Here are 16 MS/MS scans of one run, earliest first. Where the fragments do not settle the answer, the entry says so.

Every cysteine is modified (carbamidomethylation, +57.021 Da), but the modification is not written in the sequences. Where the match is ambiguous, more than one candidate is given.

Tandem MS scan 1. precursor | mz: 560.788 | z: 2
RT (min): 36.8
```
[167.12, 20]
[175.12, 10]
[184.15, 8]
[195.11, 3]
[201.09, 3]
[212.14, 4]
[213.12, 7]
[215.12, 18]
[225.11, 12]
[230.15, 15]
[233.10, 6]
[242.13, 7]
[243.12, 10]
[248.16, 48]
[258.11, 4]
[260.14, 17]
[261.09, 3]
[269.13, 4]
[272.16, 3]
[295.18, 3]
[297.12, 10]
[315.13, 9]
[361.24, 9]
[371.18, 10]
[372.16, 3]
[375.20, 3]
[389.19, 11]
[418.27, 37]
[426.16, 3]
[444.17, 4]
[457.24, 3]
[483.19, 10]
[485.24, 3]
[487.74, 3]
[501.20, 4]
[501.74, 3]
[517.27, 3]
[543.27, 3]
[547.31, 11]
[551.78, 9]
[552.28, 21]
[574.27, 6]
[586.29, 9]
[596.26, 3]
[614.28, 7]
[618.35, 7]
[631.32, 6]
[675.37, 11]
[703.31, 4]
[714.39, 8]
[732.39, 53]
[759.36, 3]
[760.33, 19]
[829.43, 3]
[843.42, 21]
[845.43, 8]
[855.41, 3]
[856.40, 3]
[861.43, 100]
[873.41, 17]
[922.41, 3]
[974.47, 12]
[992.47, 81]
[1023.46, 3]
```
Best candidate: KMEGGAEGLTK, 0.99
Matched intensity: 74%
Bonds covered: 10 of 10
Protein match: Small ribosomal subunit protein uS2 (rpsB, Q5LRZ4)
Stretches of unproven order: none
Peak labels: 201.09 AE internal, 230.15 y2-18, 233.10 ME-28 internal, 242.13 b2-18, 243.12 b2-17, 248.16 y2, 258.11 GAE internal, 260.14 b2, 261.09 ME internal, 272.16 GLT internal, 315.13 EGGA internal, 361.24 y3, 371.18 b3-18, 372.16 b3-17, 389.19 b3, 418.27 y4, 487.74 b10(2+), 547.31 y5, 551.78 precursor-18(2+), 552.28 precursor-17(2+), 574.27 b6, 618.35 y6, 675.37 y7, 703.31 b7, 732.39 y8, 760.33 b8, 843.42 y9-18, 855.41 b9-18, 856.40 b9-17, 861.43 y9, 873.41 b9, 992.47 y10

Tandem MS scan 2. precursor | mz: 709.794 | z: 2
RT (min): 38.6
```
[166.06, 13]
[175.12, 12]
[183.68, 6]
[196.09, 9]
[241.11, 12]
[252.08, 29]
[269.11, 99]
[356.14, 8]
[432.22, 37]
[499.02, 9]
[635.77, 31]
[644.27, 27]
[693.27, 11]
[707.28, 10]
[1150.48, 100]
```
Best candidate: MHSENLCDQER, 0.99
Matched intensity: 74%
Bonds covered: 6 of 10
Protein match: DUF924 domain-containing protein (SPO2224, Q5LRA5)
Stretches of unproven order: E4-L6, C7-D8, Q9-E10
Peak labels: 175.12 y1, 241.11 a2, 269.11 b2, 356.14 b3, 432.22 y3, 644.27 y10(2+), 707.28 y5, 1150.48 y9

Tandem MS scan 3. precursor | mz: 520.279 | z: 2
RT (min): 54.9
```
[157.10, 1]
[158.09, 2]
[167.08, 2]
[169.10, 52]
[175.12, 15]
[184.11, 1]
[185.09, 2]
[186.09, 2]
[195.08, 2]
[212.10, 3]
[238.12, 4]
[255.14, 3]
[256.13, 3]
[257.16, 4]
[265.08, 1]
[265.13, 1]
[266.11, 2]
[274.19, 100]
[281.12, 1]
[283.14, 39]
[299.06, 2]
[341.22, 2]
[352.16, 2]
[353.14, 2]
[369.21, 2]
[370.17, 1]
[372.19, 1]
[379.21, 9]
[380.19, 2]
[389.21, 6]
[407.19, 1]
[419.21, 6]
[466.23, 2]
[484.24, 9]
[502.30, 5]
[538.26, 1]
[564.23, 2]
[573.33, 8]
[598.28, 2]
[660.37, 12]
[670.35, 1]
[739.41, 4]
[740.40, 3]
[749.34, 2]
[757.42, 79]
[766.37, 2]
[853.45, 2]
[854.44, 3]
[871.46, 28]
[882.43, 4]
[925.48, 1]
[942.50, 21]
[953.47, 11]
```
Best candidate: PANPSALDVR, 0.99
Matched intensity: 92%
Bonds covered: 9 of 9
Protein match: Efflux transporter, RND family, MFP subunit (SPO1497, Q5LTB7)
Stretches of unproven order: none
Peak labels: 157.10 PS-28 internal, 158.09 y1-17, 167.08 PS-18 internal, 169.10 b2, 175.12 y1, 184.11 NP-28 internal, 185.09 PS internal, 186.09 AN internal, 212.10 NP internal, 238.12 PSA-18 internal, 255.14 a3, 256.13 PSA internal, 257.16 y2-17, 265.13 b3-18, 266.11 b3-17, 274.19 y2, 283.14 b3, 369.21 PSAL internal, 370.17 ANPS internal, 372.19 y3-17, 379.21 y7(2+), 380.19 b4, 389.21 y3, 484.24 PSALD internal, 502.30 y4, 538.26 b6, 573.33 y5, 660.37 y6, 739.41 y7-18, 740.40 y7-17, 749.34 b8-17, 757.42 y7, 766.37 b8, 853.45 y8-18, 854.44 y8-17, 871.46 y8, 925.48 y9-17, 942.50 y9

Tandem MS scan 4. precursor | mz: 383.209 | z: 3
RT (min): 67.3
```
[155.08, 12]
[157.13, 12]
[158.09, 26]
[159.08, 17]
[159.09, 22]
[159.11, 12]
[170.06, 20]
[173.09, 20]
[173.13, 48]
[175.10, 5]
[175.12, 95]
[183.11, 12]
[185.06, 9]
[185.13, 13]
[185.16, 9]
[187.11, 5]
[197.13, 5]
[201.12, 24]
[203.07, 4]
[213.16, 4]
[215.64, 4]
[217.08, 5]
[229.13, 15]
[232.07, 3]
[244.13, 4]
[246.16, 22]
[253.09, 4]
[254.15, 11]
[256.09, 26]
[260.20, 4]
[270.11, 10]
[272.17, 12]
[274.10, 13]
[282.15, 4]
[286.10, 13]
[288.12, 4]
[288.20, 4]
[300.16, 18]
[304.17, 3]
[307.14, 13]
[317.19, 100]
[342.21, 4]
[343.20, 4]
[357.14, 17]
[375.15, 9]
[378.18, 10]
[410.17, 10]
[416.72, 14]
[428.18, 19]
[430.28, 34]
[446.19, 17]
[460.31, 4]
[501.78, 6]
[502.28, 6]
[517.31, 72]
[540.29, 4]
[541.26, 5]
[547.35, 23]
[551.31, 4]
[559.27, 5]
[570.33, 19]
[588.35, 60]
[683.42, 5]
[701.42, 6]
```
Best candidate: ATDSAIASIAAR isolated at M+1, 0.99
Matched intensity: 76%
Bonds covered: 10 of 11
Protein match: Carbamoyl phosphate synthase large chain (carB, Q5LUX9)
Stretches of unproven order: A1-T2
Peak labels: 155.08 b2-18, 157.13 AI-28 internal, 158.09 y1-17, 159.08 SA internal, 173.09 b2, 173.13 SI-28 internal, 175.12 y1, 183.11 SI-18 internal, 185.06 DS-18 internal, 185.13 AI internal, 201.12 SI internal, 203.07 DS internal, 215.64 y4(2+), 217.08 TD internal, 229.13 y2-17, 246.16 y2, 256.09 DSA-18 internal, 270.11 b3-18, 274.10 DSA internal, 288.12 b3, 300.16 y3-17, 317.19 y3, 342.21 y7-18(2+), 343.20 SAIA internal, 357.14 b4-18, 375.15 b4, 428.18 b5-18, 430.28 y4, 446.19 b5, 517.31 y5, 541.26 b6-18, 559.27 b6, 570.33 y6-18, 588.35 y6, 683.42 y7-18

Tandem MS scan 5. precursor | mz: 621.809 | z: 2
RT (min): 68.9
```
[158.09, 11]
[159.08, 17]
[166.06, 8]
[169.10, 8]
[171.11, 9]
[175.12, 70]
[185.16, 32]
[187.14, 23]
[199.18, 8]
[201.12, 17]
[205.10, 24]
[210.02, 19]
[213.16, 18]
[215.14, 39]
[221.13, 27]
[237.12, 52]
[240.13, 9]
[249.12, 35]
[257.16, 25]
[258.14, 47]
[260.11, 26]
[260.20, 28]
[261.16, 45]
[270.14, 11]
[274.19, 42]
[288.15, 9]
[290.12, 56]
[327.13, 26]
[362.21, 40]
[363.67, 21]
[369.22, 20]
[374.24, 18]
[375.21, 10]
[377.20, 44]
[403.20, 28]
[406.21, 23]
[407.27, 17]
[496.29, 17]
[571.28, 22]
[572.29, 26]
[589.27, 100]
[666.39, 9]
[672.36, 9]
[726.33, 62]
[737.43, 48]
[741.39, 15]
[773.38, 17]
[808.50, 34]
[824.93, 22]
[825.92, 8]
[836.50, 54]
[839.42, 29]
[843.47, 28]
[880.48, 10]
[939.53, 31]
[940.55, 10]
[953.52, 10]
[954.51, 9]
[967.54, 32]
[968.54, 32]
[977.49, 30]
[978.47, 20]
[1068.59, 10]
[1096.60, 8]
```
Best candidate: TGMLIHPDAMR isolated at M+1, 0.99
Matched intensity: 27%
Bonds covered: 7 of 10
Protein match: Bifunctional uridylyltransferase/uridylyl-removing enzyme (glnD, Q5LWE5)
Stretches of unproven order: T1-G2, P7-D8, A9-M10
Peak labels: 158.09 y1-17, 159.08 b2, 175.12 y1, 290.12 b3, 363.67 y6(2+), 375.21 a4, 377.20 y3, 403.20 b4, 589.27 y5, 726.33 y6, 839.42 y7

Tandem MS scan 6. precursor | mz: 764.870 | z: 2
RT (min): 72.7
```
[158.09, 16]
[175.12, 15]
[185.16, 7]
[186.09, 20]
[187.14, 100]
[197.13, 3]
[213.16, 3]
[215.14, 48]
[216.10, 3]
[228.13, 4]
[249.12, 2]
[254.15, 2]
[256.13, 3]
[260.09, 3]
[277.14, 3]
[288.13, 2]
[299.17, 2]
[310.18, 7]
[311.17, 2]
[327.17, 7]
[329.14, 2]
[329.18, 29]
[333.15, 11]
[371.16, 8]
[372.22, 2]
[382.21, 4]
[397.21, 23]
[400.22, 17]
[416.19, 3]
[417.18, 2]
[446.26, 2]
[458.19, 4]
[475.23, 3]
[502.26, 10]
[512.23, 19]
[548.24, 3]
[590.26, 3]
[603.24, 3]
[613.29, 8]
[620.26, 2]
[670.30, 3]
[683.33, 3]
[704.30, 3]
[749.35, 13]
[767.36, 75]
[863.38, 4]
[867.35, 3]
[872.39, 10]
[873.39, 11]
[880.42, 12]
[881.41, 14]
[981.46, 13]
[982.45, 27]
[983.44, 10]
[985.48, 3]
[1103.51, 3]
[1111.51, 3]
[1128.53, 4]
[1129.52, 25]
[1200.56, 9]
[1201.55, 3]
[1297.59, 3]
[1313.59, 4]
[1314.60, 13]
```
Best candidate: TLNAFTNPGTN(+0.98)SYK, 0.99
Matched intensity: 77%
Bonds covered: 11 of 13
Protein match: Glutamine synthetase (glnA, Q5LR37)
Stretches of unproven order: T1-L2, Y13-K14
Peak labels: 158.09 NA-28 internal, 186.09 NA internal, 187.14 a2, 197.13 b2-18, 215.14 b2, 216.10 TN internal, 228.13 LN internal, 249.12 FT internal, 256.13 PGT internal, 299.17 LNA internal, 310.18 y2, 311.17 b3-18, 329.18 b3, 333.15 NAF internal, 371.16 PGTN(+0.98) internal, 372.22 a4, 382.21 b4-18, 397.21 y3, 400.22 b4, 458.19 PGTN(+0.98)S internal, 512.23 y4, 613.29 y5, 670.30 y6, 749.35 y7-18, 767.36 y7, 863.38 y8-18, 881.41 y8, 982.45 y9, 1111.51 y10-18, 1129.52 y10, 1200.56 y11, 1201.55 b12-18, 1297.59 y12-17, 1314.60 y12

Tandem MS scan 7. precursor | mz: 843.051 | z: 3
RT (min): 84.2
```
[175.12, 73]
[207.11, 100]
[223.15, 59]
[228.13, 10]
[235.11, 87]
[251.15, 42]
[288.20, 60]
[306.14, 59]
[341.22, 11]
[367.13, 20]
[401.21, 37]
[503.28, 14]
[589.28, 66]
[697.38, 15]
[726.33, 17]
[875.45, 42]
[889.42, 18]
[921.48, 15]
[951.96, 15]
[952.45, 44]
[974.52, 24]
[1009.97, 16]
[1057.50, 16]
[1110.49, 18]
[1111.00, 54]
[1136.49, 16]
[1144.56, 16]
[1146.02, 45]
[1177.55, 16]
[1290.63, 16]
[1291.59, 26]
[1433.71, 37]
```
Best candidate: AYAAMDSRPDVLVCSYHGMPER isolated at M+2, 0.90
Matched intensity: 60%
Bonds covered: 10 of 21
Protein match: Ferrochelatase (hemH, Q5LWM0)
Stretches of unproven order: A1-Y2, A4-D6, S7-V11, V13-S15, G18-M19, P20-E21
Peak labels: 175.12 y1, 207.11 a2, 235.11 b2, 306.14 b3, 401.21 y3, 589.28 y5, 726.33 y6, 889.42 y7, 951.96 y16(2+), 952.45 y16(2+)+i, 1110.49 y19(2+), 1111.00 y19(2+)+i, 1146.02 y20(2+), 1177.55 b11, 1290.63 b12

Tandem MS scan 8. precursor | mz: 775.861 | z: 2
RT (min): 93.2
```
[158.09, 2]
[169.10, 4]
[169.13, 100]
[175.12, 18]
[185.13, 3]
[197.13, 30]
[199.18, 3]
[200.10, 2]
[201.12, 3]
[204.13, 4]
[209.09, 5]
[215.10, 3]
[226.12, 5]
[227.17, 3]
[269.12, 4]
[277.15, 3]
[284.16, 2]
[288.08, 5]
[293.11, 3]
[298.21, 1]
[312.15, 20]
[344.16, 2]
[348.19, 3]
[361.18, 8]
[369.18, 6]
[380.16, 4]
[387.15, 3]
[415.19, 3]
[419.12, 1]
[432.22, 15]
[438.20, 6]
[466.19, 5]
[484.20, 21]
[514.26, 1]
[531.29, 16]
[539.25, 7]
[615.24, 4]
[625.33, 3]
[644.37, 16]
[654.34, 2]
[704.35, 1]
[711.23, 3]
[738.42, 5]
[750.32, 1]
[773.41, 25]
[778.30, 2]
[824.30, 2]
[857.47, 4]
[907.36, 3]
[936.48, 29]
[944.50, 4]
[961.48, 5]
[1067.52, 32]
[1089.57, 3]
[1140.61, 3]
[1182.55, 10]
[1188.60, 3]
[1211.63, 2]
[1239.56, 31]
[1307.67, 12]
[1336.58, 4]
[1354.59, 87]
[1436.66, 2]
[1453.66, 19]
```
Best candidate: PVDGDMYEIVAGER, 0.99
Matched intensity: 82%
Bonds covered: 12 of 13
Protein match: Chromosome partitioning protein parB (parB, Q5LWG0)
Stretches of unproven order: G12-E13
Peak labels: 158.09 y1-17, 169.13 a2, 175.12 y1, 197.13 b2, 215.10 VD internal, 284.16 a3, 288.08 DGD internal, 293.11 YE internal, 312.15 b3, 344.16 y3-17, 361.18 y3, 369.18 b4, 387.15 VDGD internal, 415.19 y4-17, 419.12 DGDM internal, 432.22 y4, 466.19 b5-18, 484.20 b5, 514.26 y5-17, 531.29 y5, 615.24 b6, 644.37 y6, 773.41 y7, 778.30 b7, 907.36 b8, 936.48 y8, 1067.52 y9, 1182.55 y10, 1239.56 y11, 1336.58 y12-18, 1354.59 y12, 1453.66 y13

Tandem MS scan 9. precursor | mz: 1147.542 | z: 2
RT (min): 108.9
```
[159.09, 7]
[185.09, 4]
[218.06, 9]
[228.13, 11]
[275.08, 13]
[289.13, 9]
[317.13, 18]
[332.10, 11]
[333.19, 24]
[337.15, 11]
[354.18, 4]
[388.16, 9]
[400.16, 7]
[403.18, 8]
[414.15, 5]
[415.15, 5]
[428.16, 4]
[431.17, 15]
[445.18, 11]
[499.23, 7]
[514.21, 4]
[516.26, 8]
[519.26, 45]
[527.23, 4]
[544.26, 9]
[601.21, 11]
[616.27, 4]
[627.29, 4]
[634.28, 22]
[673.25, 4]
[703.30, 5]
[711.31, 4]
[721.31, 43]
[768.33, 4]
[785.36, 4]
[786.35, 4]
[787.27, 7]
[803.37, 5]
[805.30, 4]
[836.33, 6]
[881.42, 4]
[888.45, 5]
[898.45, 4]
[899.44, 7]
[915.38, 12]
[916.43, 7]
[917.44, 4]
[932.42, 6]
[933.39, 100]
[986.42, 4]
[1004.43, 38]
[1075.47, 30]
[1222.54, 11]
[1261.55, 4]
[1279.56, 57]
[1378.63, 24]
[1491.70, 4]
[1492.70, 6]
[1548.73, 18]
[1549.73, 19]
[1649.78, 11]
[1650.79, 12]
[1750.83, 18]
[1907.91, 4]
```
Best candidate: LNCGVTTGLVGFAAPDSN(+0.98)GEWK, 0.99
Matched intensity: 84%
Bonds covered: 17 of 21
Protein match: Glutamate/glutamine/aspartate/asparagine ABC transporter, periplasmic substrate-binding protein (SPO0519, Q5LW24)
Stretches of unproven order: L1-N2, P15-D16, G19-E20, W21-K22
Peak labels: 159.09 imm W, 218.06 CG internal, 228.13 b2, 275.08 NC internal, 317.13 CGV internal, 332.10 NCG internal, 333.19 y2, 388.16 b3, 415.15 PDSN(+0.98) internal, 428.16 b4-17, 431.17 NCGV internal, 445.18 b4, 516.26 a5, 519.26 y4, 527.23 b5-17, 544.26 b5, 601.21 PDSN(+0.98)GE internal, 627.29 b6-18, 634.28 y5, 703.30 y6-18, 721.31 y6, 785.36 b8-18, 786.35 b8-17, 803.37 b8, 898.45 b9-18, 915.38 y8-18, 933.39 y8, 986.42 y9-18, 1004.43 y9, 1075.47 y10, 1222.54 y11, 1261.55 y12-18, 1279.56 y12, 1378.63 y13, 1491.70 y14, 1492.70 y14+i, 1548.73 y15, 1549.73 y15+i, 1649.78 y16, 1650.79 y16+i, 1750.83 y17

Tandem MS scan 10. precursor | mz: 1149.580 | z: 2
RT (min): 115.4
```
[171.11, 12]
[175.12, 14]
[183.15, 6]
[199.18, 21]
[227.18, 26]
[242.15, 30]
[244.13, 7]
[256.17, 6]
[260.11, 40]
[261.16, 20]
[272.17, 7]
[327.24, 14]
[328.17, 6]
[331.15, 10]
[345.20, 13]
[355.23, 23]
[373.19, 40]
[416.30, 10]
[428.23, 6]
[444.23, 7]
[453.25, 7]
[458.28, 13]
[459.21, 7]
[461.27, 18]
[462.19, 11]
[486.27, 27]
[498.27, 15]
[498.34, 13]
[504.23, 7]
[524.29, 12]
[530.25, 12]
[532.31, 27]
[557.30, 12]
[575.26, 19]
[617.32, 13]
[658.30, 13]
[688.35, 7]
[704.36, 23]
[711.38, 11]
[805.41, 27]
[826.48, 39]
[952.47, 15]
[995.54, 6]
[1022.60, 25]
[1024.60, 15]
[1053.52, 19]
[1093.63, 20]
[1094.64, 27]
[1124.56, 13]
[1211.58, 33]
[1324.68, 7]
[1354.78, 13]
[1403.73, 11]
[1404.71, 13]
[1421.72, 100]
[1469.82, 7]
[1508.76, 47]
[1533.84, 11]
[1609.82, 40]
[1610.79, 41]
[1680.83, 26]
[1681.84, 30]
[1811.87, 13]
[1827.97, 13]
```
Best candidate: LIMGAMATSPISATFTGDASLNK isolated at M+1, 0.99
Matched intensity: 58%
Bonds covered: 16 of 22
Protein match: 3-phosphoshikimate 1-carboxyvinyltransferase (aroA, Q5LLK7)
Stretches of unproven order: M3-A5, G17-D18, S20-L21, N22-K23
Peak labels: 199.18 a2, 227.18 b2, 244.13 y2-17, 260.11 MGA internal, 261.16 y2, 331.15 GAMA internal, 373.19 IMGA internal, 458.28 a5, 461.27 y4, 486.27 b5, 532.31 y5, 617.32 b6, 688.35 b7, 704.36 y7, 711.38 y14(2+), 805.41 y8, 952.47 y9, 1053.52 y10, 1124.56 y11, 1211.58 y12, 1324.68 y13, 1403.73 y14-18, 1404.71 y14-17, 1421.72 y14, 1508.76 y15, 1609.82 y16, 1680.83 y17, 1681.84 y17+i, 1811.87 y18

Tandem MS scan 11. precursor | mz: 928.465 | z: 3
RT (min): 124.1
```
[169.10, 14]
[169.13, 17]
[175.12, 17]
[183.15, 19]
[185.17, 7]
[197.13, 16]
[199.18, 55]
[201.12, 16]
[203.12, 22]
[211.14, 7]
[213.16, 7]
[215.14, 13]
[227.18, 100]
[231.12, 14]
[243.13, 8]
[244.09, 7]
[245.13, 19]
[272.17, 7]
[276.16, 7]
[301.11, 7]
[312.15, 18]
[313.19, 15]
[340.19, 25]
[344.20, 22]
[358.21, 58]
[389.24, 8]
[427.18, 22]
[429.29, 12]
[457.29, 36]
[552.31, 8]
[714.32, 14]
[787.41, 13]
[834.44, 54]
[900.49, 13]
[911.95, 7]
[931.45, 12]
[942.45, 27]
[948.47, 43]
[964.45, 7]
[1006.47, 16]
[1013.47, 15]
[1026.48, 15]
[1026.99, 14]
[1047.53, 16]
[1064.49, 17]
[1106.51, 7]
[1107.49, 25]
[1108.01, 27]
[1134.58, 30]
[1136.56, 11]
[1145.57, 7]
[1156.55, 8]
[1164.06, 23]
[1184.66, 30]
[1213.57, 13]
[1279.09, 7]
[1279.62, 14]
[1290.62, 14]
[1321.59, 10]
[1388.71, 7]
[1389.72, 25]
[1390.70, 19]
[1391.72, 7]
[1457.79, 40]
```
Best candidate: ILMVISDGAPVDDSTLSVNPANYLEK and a sodium ion in place of a proton (+21.982 Da), position not fixed by the fragments, 0.40
Peak labels: 169.10 AP internal, 169.13 PV-28 internal, 185.17 VI-28 internal, 197.13 PV internal, 199.18 a2, 201.12 IS internal, 203.12 MV-28 internal, 213.16 VI internal, 215.14 TL internal, 227.18 b2, 231.12 MV internal, 243.13 LE internal, 244.09 DGA internal, 245.13 LM internal, 276.16 y2, 344.20 LMV internal, 358.21 b3, 389.24 y3, 429.29 a4, 457.29 b4, 552.31 y4, 834.44 y7, 900.49 b9, 931.45 y8-17, 942.45 y17(2+), 948.47 y8, 1006.47 y19(2+), 1047.53 y9, 1134.58 y10, 1164.06 y22(2+), 1213.57 y23(2+), 1279.09 y24(2+)

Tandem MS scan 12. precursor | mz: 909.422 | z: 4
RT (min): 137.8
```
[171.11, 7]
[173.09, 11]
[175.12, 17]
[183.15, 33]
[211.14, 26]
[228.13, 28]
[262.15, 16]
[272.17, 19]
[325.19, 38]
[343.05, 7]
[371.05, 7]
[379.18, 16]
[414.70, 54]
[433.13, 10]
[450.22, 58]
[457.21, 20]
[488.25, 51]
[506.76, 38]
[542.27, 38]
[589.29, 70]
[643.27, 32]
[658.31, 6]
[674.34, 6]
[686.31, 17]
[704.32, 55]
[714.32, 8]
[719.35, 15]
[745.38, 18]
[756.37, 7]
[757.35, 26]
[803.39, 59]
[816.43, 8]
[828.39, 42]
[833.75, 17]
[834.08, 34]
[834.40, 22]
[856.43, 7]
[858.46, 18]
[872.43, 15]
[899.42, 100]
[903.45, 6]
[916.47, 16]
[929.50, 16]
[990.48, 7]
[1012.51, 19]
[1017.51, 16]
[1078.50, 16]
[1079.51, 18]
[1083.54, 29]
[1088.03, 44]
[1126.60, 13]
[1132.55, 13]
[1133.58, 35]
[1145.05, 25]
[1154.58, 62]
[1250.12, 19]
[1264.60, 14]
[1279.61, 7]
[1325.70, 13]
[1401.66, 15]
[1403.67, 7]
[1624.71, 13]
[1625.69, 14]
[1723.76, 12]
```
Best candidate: REEAEAAAALAAPIMDADIVDDDFDTLVDTPESR isolated at M+2, 0.90
Matched intensity: 63%
Bonds covered: 19 of 33
Protein match: DNA-directed RNA polymerase subunit beta' (rpoC, Q5LMQ6)
Stretches of unproven order: R1-A6, P13-I19, P31-E32
Peak labels: 175.12 y1, 183.15 PI-28 internal, 211.14 PI internal, 262.15 y2, 379.18 b7(2+), 414.70 b8(2+), 450.22 b9(2+), 457.21 PIMD internal, 488.25 y4, 506.76 b10(2+), 542.27 b11(2+), 589.29 y5, 643.27 PIMDAD internal, 658.31 a6, 674.34 b14-17(2+), 686.31 b6, 704.32 y6, 757.35 b7, 803.39 y7, 828.39 b8, 899.42 b9, 916.47 y8, 1012.51 b10, 1017.51 y9, 1083.54 b11, 1132.55 y10, 1154.58 b12, 1279.61 y11, 1624.71 y14, 1723.76 y15

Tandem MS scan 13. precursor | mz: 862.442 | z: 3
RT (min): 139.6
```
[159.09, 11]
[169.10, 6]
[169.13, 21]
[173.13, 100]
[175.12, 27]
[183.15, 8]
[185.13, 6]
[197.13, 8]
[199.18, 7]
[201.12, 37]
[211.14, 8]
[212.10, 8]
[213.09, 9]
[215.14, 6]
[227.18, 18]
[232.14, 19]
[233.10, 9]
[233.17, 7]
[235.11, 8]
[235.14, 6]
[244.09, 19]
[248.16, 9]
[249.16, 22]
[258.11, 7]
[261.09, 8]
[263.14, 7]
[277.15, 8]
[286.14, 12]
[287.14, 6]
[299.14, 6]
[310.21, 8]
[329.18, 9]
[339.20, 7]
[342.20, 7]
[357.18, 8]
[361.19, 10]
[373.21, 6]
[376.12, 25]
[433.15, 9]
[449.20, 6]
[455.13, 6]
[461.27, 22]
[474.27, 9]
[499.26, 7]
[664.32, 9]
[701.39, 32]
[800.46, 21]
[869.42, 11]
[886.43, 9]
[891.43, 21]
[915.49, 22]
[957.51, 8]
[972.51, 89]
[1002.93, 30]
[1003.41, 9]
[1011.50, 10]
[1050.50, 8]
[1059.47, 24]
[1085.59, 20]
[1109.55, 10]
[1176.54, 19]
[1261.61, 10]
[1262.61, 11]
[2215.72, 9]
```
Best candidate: IYETPNSVYVADFIGDVNIIEGR isolated at M+1, 0.90
Matched intensity: 33%
Bonds covered: 10 of 22
Protein match: Spermidine/putrescine import ATP-binding protein PotA (potG, Q5LMU4)
Stretches of unproven order: I1-Y2, E3-F13, N18-I19
Peak labels: 175.12 y1, 232.14 y2, 249.16 a2, 277.15 b2, 286.14 VAD internal, 299.14 PNS internal, 361.19 y3, 449.20 YVAD internal, 474.27 y4, 701.39 y6, 800.46 y7, 886.43 b8-18, 915.49 y8, 972.51 y9, 1085.59 y10

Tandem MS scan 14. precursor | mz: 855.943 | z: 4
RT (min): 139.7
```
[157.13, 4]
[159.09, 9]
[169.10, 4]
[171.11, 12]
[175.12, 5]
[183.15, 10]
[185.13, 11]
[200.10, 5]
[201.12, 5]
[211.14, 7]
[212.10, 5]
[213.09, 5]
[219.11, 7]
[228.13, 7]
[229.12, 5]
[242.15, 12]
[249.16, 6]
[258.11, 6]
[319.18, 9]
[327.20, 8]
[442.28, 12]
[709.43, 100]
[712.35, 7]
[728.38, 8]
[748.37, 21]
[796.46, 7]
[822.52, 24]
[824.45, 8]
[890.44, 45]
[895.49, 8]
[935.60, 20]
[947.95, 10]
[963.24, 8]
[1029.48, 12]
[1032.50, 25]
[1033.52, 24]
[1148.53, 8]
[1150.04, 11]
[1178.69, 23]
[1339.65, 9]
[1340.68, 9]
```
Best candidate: IAPITNLDGIIGALYDPLDGHLDPSGTTHAYAK isolated at M+1, 0.90
Matched intensity: 31%
Bonds covered: 8 of 32
Protein match: Aminomethyl transferase family protein (SPO1628, Q5LSY6)
Stretches of unproven order: I1-A2, P3-G9, A13-L14, P17-D23, P24-K33
Peak labels: 157.13 a2, 185.13 b2, 201.12 y2-17, 242.15 IGA internal, 890.44 y17(2+), 895.49 b9, 947.95 y18(2+), 1029.48 y19(2+), 1032.50 y10, 1150.04 y22(2+), 1178.69 b12

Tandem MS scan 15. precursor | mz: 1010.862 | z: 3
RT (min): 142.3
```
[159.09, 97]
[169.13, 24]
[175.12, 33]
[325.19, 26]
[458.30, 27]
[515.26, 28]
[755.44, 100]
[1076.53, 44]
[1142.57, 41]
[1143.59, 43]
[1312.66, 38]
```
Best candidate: GVTPEHAAELAWLITQGLTGNDPEAVALR isolated at M+1, 0.60
Peak labels: 159.09 imm W, 175.12 y1, 458.30 y4, 755.44 y7, 1076.53 b11, 1142.57 y11, 1312.66 y13

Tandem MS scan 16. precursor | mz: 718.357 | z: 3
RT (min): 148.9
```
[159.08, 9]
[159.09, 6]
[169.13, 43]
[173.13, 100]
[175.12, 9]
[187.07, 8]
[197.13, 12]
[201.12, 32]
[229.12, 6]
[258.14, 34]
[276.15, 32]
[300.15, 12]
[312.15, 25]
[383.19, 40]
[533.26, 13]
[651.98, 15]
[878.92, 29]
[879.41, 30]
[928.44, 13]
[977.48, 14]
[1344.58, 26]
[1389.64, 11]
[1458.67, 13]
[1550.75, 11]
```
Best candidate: SLPVDAIIFDLEDAVAADEK with a sodium ion in place of a proton (+21.982 Da); the site is not settled, 0.40
Peak labels: 159.08 DA-28 internal, 169.13 PV-28 internal, 173.13 a2, 187.07 DA internal, 197.13 PV internal, 201.12 b2, 258.14 y2-18, 276.15 y2, 300.15 DAI internal, 312.15 PVD internal, 383.19 PVDA internal, 533.26 y5, 878.92 y16(2+), 928.44 y17(2+), 1344.58 y12

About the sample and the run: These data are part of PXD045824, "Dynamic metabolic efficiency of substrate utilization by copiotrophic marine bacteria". Species in the dataset: Alteromonas macleodii and Ruegeria pomeroyi DSS-3. Experimental condition: strain: DSS-3; material: cells; medium: acetate. For digestion, trypsin was used. Data acquired on Orbitrap Fusion.